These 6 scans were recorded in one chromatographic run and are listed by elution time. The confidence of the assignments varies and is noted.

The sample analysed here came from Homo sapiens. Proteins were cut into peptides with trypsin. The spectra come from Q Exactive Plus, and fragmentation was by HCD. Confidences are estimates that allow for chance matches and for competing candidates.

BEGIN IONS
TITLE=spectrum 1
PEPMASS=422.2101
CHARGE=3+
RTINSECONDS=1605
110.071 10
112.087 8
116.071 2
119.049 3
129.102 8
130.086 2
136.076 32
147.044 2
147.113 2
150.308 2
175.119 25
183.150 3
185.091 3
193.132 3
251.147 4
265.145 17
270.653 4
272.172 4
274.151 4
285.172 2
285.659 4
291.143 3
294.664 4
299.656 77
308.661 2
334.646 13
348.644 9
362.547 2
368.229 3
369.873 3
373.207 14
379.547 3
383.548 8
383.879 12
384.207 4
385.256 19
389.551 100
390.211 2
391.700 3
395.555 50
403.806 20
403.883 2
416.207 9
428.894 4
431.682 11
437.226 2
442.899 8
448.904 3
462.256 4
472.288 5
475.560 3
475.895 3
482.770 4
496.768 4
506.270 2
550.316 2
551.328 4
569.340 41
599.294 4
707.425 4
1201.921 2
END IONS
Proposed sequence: SRERS[Phospho]PSPLR
Match confidence: secure, 99%
Could also be: none close
Formula: C48H86N19O19P | Theoretical neutral mass: 1263.6085 Da | Cleavages seen: 5 of 9 | Protein match: Calcium-regulated heat-stable protein 1 (CARHSP1, Q9Y2V2) | Residues: 26-35
Peak assignments:
imm. R-NH3: 112.087
y1: 175.119
PS internal: 185.091
y3++: 193.132
b4++: 265.145
y5++: 285.172
b5-H3PO4++: 299.656
b5++: 348.644
y3-NH3: 368.229
y3: 385.256
p-H3PO4+++: 389.551
b7-H3PO4++: 391.700
p-H2O+++: 416.207
b7-H2O++: 431.682
y8-H3PO4++: 462.256
y4: 472.288
b9-H3PO4++: 496.768
y5-H2O: 551.328
y5: 569.340

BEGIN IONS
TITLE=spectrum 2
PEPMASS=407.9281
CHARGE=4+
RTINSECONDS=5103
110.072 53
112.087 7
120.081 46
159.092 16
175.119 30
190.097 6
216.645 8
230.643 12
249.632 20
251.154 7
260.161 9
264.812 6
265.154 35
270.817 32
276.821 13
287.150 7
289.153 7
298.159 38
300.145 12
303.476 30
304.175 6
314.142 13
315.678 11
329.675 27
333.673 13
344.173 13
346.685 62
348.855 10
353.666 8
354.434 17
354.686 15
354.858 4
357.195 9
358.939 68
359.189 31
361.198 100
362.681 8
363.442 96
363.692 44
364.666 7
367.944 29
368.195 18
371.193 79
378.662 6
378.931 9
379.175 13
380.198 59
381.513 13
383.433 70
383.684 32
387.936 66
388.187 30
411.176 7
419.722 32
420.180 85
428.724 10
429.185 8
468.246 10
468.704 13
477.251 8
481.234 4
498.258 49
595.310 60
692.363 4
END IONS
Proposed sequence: FRRS[Phospho]ET[Phospho]PPHWR
Match confidence: secure, 99%
Could also be: none close
Formula: C66H99N23O22P2 | Theoretical neutral mass: 1627.6810 Da | Cleavages seen: 9 of 10 | Protein match: Peptidyl-prolyl cis-trans isomerase G (PPIG, Q13427) | Residues: 353-363
Peak assignments:
imm. H: 110.072
imm. R-NH3: 112.087
imm. F: 120.081
imm. W: 159.092
y1: 175.119
b3++: 230.643
y3++: 249.632
b4-H3PO4++: 265.154
b2-NH3: 287.150
y4++: 298.159
b2: 304.175
b4++: 314.142
b5-H3PO4++: 329.675
y2-NH3: 344.173
y5++: 346.685
y2: 361.198
b5++: 378.662
p-H3PO4++++: 383.433
p-H3PO4++++ iso1: 383.684
b6-H3PO4++: 420.180
b7-H3PO4++: 468.704
y3-NH3: 481.234
y3: 498.258
y4: 595.310
y5: 692.363

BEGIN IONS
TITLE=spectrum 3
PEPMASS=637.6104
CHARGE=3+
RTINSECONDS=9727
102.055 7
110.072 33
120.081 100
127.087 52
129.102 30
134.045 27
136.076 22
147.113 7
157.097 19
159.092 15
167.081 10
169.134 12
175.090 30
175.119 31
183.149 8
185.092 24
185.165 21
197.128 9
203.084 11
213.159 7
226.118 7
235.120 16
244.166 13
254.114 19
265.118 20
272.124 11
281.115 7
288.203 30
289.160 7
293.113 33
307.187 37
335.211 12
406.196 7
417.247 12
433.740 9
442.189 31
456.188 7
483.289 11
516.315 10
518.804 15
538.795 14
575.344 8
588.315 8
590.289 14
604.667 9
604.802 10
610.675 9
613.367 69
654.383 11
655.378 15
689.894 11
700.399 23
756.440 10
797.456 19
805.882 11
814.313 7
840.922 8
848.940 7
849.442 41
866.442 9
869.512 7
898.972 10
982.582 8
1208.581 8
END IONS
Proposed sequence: AMPSSMGGGGGGS[Phospho]PSPVELR
Match confidence: secure, 98%
Could also be: none close
Formula: C74H124N23O30PS2 | Theoretical neutral mass: 1909.8063 Da | Cleavages seen: 8 of 19 | Protein match: Histone deacetylase 5 (HDAC5, Q9UQL6) | Residues: 41-60
Peak assignments:
imm. E: 102.055
a2: 175.090
y1: 175.119
b2: 203.084
PSS-H2O internal: 254.114
PSS internal: 272.124
y2: 288.203
y5++: 307.187
y3: 417.247
y8-H3PO4++: 433.740
b5-H2O: 456.188
y4: 516.315
y14-H3PO4++: 604.802
y5: 613.367
y6: 700.399
y7: 797.456
y18-H3PO4++: 805.882

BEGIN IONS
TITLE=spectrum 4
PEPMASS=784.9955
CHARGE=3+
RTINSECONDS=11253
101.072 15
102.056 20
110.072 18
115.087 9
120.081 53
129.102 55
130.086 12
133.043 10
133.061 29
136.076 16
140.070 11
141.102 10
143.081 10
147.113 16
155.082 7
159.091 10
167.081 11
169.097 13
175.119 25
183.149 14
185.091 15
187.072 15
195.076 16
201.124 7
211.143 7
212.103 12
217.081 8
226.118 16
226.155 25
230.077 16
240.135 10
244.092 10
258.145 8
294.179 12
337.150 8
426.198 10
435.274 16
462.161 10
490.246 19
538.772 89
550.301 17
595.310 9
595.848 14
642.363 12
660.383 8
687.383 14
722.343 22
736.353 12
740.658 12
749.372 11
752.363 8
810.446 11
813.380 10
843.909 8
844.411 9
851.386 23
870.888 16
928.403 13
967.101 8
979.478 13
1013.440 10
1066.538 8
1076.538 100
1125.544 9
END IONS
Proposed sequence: QTS[Phospho]TDDEC[Carbamidomethyl]FIPKEGDDFLR
Match confidence: uncertain, 50%
Could also be: QTST[Phospho]DDEC[Carbamidomethyl]FIPKEGDDFLR, outside chance, 25%; QT[Phospho]STDDEC[Carbamidomethyl]FIPKEGDDFLR, outside chance, 20%
The peaks do not settle the modification site.
Protein match: Cytohesin-interacting protein (CYTIP, O60759) | Residues: 277-295
Peak assignments for the first candidate:
a1: 101.072
imm. E: 102.056
imm. F: 120.081
imm. C(cam): 133.043
y1: 175.119
IP-CO internal: 183.149
EG internal: 187.072
IP internal: 211.143
b2-H2O: 212.103
TD internal: 217.081
PK internal: 226.155
KE-H2O internal: 240.135
KE internal: 258.145
y7++: 426.198
y3: 435.274
y8++: 490.246
y9++: 538.772
y4: 550.301
y10++: 595.310
y6: 722.343
y13++: 813.380
y7: 851.386
y14++: 870.888
y15++: 928.403
y8: 979.478
y17-H3PO4++: 1013.440
y9: 1076.538

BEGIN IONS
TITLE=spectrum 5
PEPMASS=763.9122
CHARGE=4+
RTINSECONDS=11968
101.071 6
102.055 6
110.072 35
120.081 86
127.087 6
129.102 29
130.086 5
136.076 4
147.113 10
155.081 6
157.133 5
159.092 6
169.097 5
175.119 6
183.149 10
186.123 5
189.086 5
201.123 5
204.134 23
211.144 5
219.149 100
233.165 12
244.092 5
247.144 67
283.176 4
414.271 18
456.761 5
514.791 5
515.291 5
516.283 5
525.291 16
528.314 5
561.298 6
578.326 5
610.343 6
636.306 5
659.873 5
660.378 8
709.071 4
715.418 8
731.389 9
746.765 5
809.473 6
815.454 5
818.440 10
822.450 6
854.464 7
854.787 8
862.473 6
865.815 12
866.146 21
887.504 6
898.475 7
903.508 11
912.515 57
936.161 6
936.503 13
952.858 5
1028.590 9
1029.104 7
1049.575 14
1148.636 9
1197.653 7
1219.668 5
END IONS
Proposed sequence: VFIDQNLS[Phospho]PGKGVVSLVAVHPSTVNPLGK
Match confidence: secure, 99%
Could also be: none close
Formula: C135H223N36O42P | Theoretical neutral mass: 3051.6158 Da | Cleavages seen: 15 of 28 | Protein match: Transcription factor Dp-1 (TFDP1, Q14186) | Residues: 16-44
Peak assignments:
imm. Q: 101.071
imm. H: 110.072
imm. F: 120.081
PG-CO internal: 127.087
y1-H2O: 129.102
y1-NH3: 130.086
y1: 147.113
PG internal: 155.081
PL-CO internal: 183.149
y2-H2O: 186.123
ST internal: 189.086
SL internal: 201.123
y2: 204.134
PL internal: 211.144
a2: 219.149
DQ internal: 244.092
b2: 247.144
PGK internal: 283.176
y4: 414.271
y9++: 456.761
y10-H2O++: 516.283
y10++: 525.291
y5: 528.314
y12++: 610.343
y13++: 659.873
y13++ iso1: 660.378
y16++: 809.473
y8: 815.454
y18++: 887.504
y26+++: 898.475
y9: 912.515
y27+++: 936.161
y27+++ iso1: 936.503
y21++: 1028.590
y10: 1049.575
y11: 1148.636
y12: 1219.668

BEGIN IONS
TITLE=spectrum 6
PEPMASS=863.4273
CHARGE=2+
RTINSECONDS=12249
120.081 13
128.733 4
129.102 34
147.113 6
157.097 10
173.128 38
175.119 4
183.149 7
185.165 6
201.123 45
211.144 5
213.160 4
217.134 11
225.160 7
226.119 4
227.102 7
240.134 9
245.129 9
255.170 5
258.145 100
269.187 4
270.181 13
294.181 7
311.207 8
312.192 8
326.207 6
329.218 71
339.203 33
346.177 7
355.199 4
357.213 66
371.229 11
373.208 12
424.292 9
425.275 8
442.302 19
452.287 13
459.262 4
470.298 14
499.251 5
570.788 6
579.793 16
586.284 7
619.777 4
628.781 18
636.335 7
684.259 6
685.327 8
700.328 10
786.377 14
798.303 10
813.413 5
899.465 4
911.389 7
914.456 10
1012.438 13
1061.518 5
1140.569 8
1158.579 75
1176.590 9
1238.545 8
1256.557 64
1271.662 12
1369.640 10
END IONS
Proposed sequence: SLGVLPFTLNSGS[Phospho]PEK
Match confidence: probable, 95%
Could also be: none close
Formula: C74H121N18O27P | Theoretical neutral mass: 1724.8386 Da | Cleavages seen: 10 of 15 | Protein match: Condensin-2 complex subunit D3 (NCAPD3, P42695) | Residues: 1372-1387
Peak assignments:
imm. F: 120.081
y1-H2O: 129.102
y1: 147.113
GV internal: 157.097
a2: 173.128
LP-CO internal: 183.149
VL-CO internal: 185.165
b2: 201.123
LP internal: 211.144
VL internal: 213.160
PF-CO internal: 217.134
PE internal: 227.102
b3-H2O: 240.134
PF internal: 245.129
b3: 258.145
LGV internal: 270.181
a4: 329.218
b4-H2O: 339.203
PFT internal: 346.177
y3-H2O: 355.199
b4: 357.213
y3: 373.208
a5: 442.302
b5-H2O: 452.287
LPFT internal: 459.262
b5: 470.298
y5-H3PO4: 499.251
y11-H3PO4++: 579.793
y6-H3PO4: 586.284
y11-H2O++: 619.777
y11++: 628.781
y12-H3PO4++: 636.335
y6: 684.259
y12++: 685.327
y7-H3PO4: 700.328
y7: 798.303
y8-H3PO4: 813.413
y8: 911.389
y9-H3PO4: 914.456
y9: 1012.438
y10-H3PO4: 1061.518
y11-H3PO4: 1158.579
y11-H2O: 1238.545
y11: 1256.557
y12-H3PO4: 1271.662
y12: 1369.640